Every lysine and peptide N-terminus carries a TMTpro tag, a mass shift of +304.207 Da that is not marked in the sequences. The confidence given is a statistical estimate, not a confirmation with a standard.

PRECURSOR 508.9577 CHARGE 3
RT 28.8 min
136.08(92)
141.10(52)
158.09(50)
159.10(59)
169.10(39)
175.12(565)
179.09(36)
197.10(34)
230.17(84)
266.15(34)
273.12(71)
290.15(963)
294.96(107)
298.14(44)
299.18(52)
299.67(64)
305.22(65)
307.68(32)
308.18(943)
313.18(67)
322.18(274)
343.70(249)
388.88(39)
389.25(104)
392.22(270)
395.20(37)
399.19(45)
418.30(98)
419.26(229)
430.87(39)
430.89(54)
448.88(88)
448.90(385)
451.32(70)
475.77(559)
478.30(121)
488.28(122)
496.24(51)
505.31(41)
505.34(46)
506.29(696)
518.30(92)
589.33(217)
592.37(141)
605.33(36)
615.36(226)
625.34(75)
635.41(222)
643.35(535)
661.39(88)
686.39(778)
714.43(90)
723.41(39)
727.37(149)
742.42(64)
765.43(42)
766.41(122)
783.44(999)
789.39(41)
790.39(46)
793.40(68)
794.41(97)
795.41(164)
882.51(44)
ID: NSHVPPAETIR (99%)
Modified residues: only the fixed ones
Theoretical neutral mass: 1523.8381 Da
Error: +8.6 ppm
Observed mass: 1523.851 Da
Order not shown by the fragments: T9-I10
Assigned peaks: 175.12 y1; 389.25 y3; 518.30 y4; 589.33 y5; 686.39 y6; 343.70 y6^2+; 783.44 y7; 392.22 y7^2+; 882.51 y8; 419.26 b1; 506.29 b2; 643.35 b3; 322.18 b3^2+; 742.42 b4; 158.09 y1-NH3; 765.43 y7-H2O; 766.41 y7-NH3; 488.28 b2-H2O; 625.34 b3-H2O; 313.18 b3-H2O^2+; 478.30 a2; 615.36 a3; 714.43 a4; 141.10 int(PA-CO); 169.10 int(PA); 266.15 int(PPA); 298.14 int(PAE); 395.20 int(PPAE); 399.19 int(PAET); 496.24 int(PPAET); 305.22 whole tag

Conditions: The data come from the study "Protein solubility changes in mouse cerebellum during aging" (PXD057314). Sample origin: Mus musculus. Sample details: run type: fraction series; material: cerebellum; fraction: 42. The proteins were cleaved with trypsin. Spectra were acquired by HCD fragmentation; the instrument was Orbitrap Exploris 480.